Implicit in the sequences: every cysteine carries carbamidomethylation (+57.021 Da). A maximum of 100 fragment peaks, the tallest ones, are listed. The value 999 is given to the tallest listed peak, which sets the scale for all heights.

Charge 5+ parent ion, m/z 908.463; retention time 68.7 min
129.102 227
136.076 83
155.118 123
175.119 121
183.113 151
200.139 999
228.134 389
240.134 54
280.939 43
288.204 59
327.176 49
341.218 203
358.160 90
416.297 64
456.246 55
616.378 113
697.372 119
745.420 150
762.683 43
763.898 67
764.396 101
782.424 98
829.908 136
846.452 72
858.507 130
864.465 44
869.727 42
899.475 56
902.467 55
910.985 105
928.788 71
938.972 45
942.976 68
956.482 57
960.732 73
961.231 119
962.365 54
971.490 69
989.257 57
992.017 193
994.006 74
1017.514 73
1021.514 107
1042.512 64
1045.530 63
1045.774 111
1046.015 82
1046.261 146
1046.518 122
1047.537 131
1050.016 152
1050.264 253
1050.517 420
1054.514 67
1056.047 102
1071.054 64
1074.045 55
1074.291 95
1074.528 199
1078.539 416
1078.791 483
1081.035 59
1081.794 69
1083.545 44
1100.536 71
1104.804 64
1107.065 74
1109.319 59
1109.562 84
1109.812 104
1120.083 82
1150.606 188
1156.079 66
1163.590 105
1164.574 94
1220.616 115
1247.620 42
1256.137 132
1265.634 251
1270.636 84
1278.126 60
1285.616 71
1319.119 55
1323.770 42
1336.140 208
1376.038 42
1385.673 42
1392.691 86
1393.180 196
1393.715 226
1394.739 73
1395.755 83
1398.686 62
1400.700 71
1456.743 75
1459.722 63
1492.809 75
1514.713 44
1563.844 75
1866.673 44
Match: NLLDEIASREQEVQKICANSQQYQQAVKDYELEAEKLR selected as M+1, fairly high, 90%
PTMs: only the fixed ones | Formula: C193H314N56O68S | Monoisotopic mass: 4536.2555 Da | Intensity explained: 46% | Backbone bonds with an ion: 25 of 37 | Protein's organism: Homo sapiens
Ions assigned: {"a2": 200.139, "b2": 228.134, "y10": 1265.634, "y11": 1393.715, "y22++": 1336.140, "b3": 341.218, "y23++ isotope": 1393.180, "y16++": 992.017, "y9": 1150.606, "y6": 745.420, "y21++": 1256.137, "y17-NH3++": 1047.537, "y7": 858.507, "y1": 175.119, "y11++": 697.372, "y20++": 1220.616, "y5": 616.378, "y19++": 1163.590, "y17++": 1056.047, "y13++": 782.424, "int. LDE": 358.160, "y23++": 1392.691, "immonium Y": 136.076, "y18++": 1120.083, "y24++": 1456.743, "y13": 1563.844, "y12": 1492.809, "y14++": 846.452, "y23+++": 928.788, "y24+++": 971.490, "y3": 416.297, "b12": 1398.686, "b22++": 1278.126, "y2": 288.204, "b4": 456.246, "b26-NH3++": 1514.713, "y10-H2O": 1247.620}

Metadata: The sample under study is from Homo sapiens. Experimental condition: clinical group: histologically normal; time: fetal; material: ovary; extract: basic reversed-phase peptide fractionation; method: basic reversed-phase fractionation, LTQ Orbitrap Elite; fraction: 22. Protein digestion was performed with trypsin. Ions fragmented via HCD.